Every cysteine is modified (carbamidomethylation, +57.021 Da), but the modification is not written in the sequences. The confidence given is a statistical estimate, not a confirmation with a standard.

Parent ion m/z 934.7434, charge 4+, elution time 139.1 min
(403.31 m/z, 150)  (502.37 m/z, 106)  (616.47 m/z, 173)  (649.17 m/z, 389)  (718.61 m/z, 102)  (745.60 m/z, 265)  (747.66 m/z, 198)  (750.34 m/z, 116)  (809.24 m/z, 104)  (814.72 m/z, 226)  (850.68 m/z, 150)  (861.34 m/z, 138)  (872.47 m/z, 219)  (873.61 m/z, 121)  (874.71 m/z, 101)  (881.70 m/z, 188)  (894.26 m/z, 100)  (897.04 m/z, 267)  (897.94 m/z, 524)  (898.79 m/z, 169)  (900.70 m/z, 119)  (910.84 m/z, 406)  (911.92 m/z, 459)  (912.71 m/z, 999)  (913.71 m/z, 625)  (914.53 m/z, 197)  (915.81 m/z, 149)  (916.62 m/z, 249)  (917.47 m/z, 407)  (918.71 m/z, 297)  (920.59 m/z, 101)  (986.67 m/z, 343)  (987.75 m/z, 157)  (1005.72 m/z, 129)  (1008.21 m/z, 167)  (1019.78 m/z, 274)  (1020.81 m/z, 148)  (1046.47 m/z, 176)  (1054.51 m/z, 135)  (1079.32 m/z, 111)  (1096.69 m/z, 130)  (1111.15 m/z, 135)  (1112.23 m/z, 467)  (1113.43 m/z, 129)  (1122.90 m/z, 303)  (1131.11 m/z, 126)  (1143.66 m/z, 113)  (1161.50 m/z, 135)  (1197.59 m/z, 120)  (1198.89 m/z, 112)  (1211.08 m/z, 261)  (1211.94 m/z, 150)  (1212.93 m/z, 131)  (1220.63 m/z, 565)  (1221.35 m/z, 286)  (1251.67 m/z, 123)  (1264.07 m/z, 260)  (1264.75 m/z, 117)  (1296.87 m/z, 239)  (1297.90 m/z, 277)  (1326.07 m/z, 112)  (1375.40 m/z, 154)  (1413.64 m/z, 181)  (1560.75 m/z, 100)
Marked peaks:
mz,ion
912.71,b8
913.71,b8 M+1
1220.63,y24++
649.17,b12++
986.67,y9
1297.90,y12-H2O
897.04,b17++
745.60,y7
1211.08,b24++
1264.07,y25++
916.62,b18-H2O++
1296.87,b12
616.47,y6
987.75,y9 M+1
1375.40,b27++
403.31,y4
1054.51,b21++
1161.50,b23++
1326.07,b26++
502.37,y5
1560.75,b30++
Ranking:
#1 VVEREEAVPEASPVTQAGASVITVETVIQENVGAQK picked at isotope +1 (15%)
#2 VVEREEAVPEASPVTQ(deam)AGASVITVETVIQENVGAQK (15%)
Measured neutral mass: 3734.944 Da (M+1 peak)

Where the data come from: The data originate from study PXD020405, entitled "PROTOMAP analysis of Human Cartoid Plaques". The sample comes from Homo sapiens. The sample: material: carotid atherosclerotic plaque tissue; clinical group: carotid atherosclerosis; method: SDS-PAGE in-gel tryptic digest, label-free LC-MS/MS; fraction: gel band 3. Digestion enzyme: trypsin. Fragmentation type: CID. Fragment masses are of low resolution, good to about 0.5 m/z.